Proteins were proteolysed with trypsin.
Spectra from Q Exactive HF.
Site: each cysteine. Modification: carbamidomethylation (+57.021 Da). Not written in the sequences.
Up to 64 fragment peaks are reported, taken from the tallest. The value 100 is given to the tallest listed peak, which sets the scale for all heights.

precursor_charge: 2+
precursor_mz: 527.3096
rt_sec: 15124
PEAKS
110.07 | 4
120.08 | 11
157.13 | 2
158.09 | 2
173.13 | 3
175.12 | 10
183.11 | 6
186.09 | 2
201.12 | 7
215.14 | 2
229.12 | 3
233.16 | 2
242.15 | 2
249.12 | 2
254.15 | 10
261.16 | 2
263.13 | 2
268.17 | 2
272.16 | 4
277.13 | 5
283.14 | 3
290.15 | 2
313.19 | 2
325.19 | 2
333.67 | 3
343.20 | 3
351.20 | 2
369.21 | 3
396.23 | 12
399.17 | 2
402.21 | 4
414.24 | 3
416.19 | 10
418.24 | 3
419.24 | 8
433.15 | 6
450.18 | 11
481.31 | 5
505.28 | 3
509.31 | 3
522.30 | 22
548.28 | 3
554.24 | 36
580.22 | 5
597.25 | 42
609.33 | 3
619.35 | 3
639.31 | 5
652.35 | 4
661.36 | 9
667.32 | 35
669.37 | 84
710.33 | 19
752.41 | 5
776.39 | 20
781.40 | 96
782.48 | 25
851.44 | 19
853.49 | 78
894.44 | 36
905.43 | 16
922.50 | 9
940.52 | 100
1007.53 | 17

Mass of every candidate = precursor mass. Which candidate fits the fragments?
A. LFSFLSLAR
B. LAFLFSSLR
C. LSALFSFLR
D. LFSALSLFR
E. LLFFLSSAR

Option C, LSALFSFLR.

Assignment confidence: 0.99
Peak annotations: 940.52 y(8), 669.37 y(5), 853.49 y(7), 522.30 y(4), 120.08 Imm-F, 175.12 y(1), 254.15 b(3)-H2O, 201.12 b(2), 183.11 b(2)-H2O, 652.35 y(5)-NH3, 272.16 b(3), 619.35 b(6), 173.13 a(2), 505.28 y(4)-NH3, 418.24 y(3)-NH3, 233.16 LF-CO internal, 158.09 y(1)-NH3, 261.16 LF internal